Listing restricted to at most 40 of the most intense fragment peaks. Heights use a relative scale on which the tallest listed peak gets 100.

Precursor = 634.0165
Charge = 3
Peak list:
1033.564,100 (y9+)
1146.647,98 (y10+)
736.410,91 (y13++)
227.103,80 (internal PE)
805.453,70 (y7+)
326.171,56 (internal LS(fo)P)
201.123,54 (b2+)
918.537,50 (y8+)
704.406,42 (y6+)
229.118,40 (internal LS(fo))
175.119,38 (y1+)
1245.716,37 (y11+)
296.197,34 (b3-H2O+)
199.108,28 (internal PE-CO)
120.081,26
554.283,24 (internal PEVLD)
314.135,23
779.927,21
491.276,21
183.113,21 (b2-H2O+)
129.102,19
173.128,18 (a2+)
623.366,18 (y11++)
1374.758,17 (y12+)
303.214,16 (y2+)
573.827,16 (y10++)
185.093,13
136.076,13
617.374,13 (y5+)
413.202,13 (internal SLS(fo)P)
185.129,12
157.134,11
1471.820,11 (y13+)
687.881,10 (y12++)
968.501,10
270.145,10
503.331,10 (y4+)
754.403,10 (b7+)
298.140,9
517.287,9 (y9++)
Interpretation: LSLS(fo)PEVLDLTSNSLKR
Reliability: moderate, 65%
Next best: LS(fo)LSPEVLDLTSNSLKR, very weak, 15%; (fo)-LSLSPEVLDLTSNSLKR, very weak, 5%
Source protein: Laminin subunit alpha-3 (LAMA3, Q16787) | Location: 2904-2920 | Protein's organism: Homo sapiens | Neutral mass: 1899.028 Da

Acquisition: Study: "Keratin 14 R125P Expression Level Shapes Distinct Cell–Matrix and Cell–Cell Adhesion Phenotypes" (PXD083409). Species: Homo sapiens. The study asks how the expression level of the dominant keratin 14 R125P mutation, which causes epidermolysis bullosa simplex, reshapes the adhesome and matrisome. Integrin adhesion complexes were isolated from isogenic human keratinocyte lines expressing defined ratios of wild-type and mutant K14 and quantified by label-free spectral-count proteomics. The protease here was trypsin. MS instrument: Q Exactive HF.